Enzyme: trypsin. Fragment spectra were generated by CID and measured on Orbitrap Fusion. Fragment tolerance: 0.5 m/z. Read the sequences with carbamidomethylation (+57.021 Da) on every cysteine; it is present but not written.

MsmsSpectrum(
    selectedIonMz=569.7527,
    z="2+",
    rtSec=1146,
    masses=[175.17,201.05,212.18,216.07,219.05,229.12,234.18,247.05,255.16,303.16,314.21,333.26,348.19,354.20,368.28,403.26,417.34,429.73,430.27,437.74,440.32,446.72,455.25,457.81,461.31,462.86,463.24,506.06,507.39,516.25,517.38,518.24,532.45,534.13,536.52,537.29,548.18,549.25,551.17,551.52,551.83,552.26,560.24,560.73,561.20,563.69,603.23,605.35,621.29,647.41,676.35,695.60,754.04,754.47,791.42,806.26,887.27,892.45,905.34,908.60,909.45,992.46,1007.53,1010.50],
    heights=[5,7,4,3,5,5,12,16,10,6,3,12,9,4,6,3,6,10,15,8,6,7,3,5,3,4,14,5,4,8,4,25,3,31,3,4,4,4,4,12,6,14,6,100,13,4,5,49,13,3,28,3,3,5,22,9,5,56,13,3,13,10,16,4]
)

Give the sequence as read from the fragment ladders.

Given a precursor m/z of 569.7527 and a charge of 2+, the neutral mass equals 1137.491 Da.

Reading the y ions from the C-terminus, with water plus a proton (19.018) as the start:
y2 234.18: +215.16 = a gap that may be K/Q + S, or N + T (this step gives no order)
y3 333.26: +99.08 = V
y4 461.31: +128.05 = K/Q
y5 518.24: +56.93 = G
y6 605.35: +87.11 = S
y7 676.35: +71.00 = A
y8 791.42: +115.07 = D
y9 892.45: +101.03 = T
y10 1007.53: +115.08 = D
Step from the final y ion to the whole peptide (MH+): 130.97 = M

b series | from N-terminus | start H+ (1.007):
b2 247.05: +246.04 = a gap that may be D + M, or F + V, or M(+15.99) + V (this step gives no order)
b3 348.19: +101.14 = T
b4 463.24: +115.05 = D
b5 534.13: +70.89 = A
b6 621.29: +87.16 = S
b8 806.26: +184.97 = a gap that may be A + N, or G + K/Q (this step gives no order)
b9 905.34: +99.08 = V
b10 992.46: +87.12 = S
Final b -> MH+ less water: 128.03 = K/Q

The peptide in the match is MDTDASGQVSK, at 1137.497 Da by calculation. Note that the steps do not separate K from Q.

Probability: 99%
Interpreted peaks: 560.73 p-H2O²⁺; 892.45 y9; 605.35 y6; 534.13 b5; 676.35 y7; 518.24 y5; 791.42 y8; 247.05 b2; 1007.53 y10; 463.24 b4; 905.34 b9; 621.29 b6; 234.18 y2; 333.26 y3; 992.46 b10; 348.19 b3; 806.26 b8; 516.25 b5-H2O; 446.72 y9²⁺; 303.16 y6²⁺; 229.12 b2-H2O; 219.05 a2; 603.23 b6-H2O; 461.31 y4; 216.07 y2-H2O